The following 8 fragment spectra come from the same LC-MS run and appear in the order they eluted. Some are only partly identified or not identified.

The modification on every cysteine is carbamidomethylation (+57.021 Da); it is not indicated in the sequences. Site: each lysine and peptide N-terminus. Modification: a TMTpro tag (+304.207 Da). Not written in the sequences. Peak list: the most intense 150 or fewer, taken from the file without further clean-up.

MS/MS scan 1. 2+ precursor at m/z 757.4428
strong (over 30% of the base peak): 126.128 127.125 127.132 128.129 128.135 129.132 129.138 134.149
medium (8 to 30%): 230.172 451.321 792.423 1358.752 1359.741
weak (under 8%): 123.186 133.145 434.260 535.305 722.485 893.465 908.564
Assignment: ETAGETLGK, probability 0.95
Bond coverage: 5 of 8
Neutral mass: 1512.871 Da
Residues whose order the peaks leave open: A3-E5, L7-G8
Matched peaks:
m/z 126.128: reporter ion
m/z 127.125: reporter ion
m/z 127.132: reporter ion
m/z 128.129: reporter ion
m/z 128.135: reporter ion
m/z 129.132: reporter ion
m/z 129.138: reporter ion
m/z 133.145: reporter ion
m/z 134.149: reporter ion
m/z 434.260: b1
m/z 451.321: y1
m/z 535.305: b2
m/z 722.485: y4
m/z 792.423: b5
m/z 893.465: b6

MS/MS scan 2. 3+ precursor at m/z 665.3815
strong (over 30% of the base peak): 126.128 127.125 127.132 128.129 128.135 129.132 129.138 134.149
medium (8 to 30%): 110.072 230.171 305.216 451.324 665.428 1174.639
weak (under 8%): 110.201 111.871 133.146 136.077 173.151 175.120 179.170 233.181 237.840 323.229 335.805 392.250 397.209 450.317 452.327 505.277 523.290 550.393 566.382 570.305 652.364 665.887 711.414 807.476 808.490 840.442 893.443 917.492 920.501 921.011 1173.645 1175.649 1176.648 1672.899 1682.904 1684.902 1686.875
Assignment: no reliable match
Neutral mass: 1993.123 Da

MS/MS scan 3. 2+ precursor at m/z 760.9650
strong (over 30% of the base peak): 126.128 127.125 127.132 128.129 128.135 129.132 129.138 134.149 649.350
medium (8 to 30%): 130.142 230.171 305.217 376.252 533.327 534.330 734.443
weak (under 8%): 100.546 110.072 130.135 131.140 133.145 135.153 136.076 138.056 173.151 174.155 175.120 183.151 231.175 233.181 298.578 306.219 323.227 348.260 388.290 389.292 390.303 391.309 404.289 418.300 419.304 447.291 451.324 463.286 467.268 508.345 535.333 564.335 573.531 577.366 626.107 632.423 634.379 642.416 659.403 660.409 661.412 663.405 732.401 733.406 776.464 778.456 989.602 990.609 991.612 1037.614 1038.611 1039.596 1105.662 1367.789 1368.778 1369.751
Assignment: unassigned
Neutral mass: 1519.915 Da

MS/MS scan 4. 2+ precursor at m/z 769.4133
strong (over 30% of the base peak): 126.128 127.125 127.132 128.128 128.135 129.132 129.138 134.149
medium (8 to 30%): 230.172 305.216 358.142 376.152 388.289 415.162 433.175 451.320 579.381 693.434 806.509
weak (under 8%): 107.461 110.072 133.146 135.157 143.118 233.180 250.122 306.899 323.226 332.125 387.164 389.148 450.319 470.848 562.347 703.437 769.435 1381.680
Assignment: unassigned
Neutral mass: 1536.812 Da

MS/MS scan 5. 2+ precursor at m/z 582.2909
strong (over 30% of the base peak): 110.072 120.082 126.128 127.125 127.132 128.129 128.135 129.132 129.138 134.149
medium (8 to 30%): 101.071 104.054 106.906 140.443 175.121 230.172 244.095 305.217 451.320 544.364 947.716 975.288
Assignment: unidentified
Neutral mass: 1162.567 Da

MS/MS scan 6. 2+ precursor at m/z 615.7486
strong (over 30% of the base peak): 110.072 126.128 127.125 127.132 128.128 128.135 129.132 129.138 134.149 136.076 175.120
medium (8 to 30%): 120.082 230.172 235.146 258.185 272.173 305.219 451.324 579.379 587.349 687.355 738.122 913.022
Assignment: unknown
Neutral mass: 1229.483 Da

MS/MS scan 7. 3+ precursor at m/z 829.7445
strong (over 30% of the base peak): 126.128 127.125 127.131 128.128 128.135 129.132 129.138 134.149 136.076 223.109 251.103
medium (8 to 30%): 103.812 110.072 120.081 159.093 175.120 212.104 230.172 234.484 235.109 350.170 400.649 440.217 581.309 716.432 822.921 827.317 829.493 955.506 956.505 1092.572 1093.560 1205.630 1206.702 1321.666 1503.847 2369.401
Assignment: none found
Neutral mass: 2486.212 Da

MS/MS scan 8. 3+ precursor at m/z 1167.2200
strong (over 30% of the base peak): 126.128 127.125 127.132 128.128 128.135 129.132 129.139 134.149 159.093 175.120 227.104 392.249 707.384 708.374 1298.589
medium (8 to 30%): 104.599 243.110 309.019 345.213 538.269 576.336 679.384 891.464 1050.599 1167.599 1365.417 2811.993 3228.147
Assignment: SPSMPSLNQTWPELNQSSEQWETFSER, probability 0.90
Bond coverage: 7 of 26
Neutral mass: 3498.638 Da
Residues whose order the peaks leave open: P2-S3, P5-S6, L7-S17, S18-T23, F24-E26
Matched peaks:
m/z 126.128: reporter ion
m/z 127.125: reporter ion
m/z 127.132: reporter ion
m/z 128.128: reporter ion
m/z 128.135: reporter ion
m/z 129.132: reporter ion
m/z 129.139: reporter ion
m/z 134.149: reporter ion
m/z 159.093: Imm-W
m/z 175.120: y1
m/z 227.104: int PE
m/z 243.110: int NQ
m/z 392.249: b1
m/z 538.269: y4
m/z 576.336: b3
m/z 679.384: a4
m/z 707.384: b4
m/z 891.464: b6
m/z 1298.589: y10

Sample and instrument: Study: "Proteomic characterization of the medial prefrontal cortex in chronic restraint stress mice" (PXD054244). Sample species: Mus musculus. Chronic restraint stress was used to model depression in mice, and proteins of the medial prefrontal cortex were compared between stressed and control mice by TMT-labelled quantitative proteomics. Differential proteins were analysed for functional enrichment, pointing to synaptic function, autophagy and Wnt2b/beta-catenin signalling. Sample conditions: material: medial prefrontal cortex. The protease used was trypsin. Spectrometer: Orbitrap Fusion Lumos.